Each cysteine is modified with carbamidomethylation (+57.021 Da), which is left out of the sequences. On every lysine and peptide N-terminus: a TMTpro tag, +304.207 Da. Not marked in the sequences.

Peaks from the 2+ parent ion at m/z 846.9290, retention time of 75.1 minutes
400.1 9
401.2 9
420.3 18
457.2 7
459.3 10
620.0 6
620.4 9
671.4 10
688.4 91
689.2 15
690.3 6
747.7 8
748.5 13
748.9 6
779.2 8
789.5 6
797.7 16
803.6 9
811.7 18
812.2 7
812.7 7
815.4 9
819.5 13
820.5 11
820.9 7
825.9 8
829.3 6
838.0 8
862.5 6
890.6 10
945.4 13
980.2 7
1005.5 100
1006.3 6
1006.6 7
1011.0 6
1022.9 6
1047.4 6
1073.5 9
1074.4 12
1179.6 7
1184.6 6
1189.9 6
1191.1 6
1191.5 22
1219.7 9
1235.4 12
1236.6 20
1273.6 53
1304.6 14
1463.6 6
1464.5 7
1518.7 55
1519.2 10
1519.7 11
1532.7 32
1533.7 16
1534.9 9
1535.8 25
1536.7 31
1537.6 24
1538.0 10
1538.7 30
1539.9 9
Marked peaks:
b1 420.3
y5-NH3 671.4
y5 688.4
b4 748.5
y6 803.6
b5 819.5
p-H2O++ 838.0
a6 862.5
y8 945.4
b7 1005.5
y9 1074.4
y10-H2O 1184.6
b8 1191.5
y11 1273.6
b9 1304.6
b11 1518.7
Putative IDs: {"DAQEAADWLVDR": "confident"}
Modifications: only the fixed ones; Monoisotopic mass: 1691.8440 Da; Cleavages seen: 9 of 11; Protein: Uncharacterized protein (KY5_6465, A0A291QJ52); Location: 105-116; Protein's organism: Streptomyces formicae

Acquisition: Source species: Streptomyces formicae. Experimental condition: material: whole-cell biomass; medium: SFM agar; time: 5 days growth. The protease here was trypsin. MS/MS on Orbitrap Eclipse, fragmentation by CID. Low-resolution MS/MS; allow 0.5 m/z on fragment masses.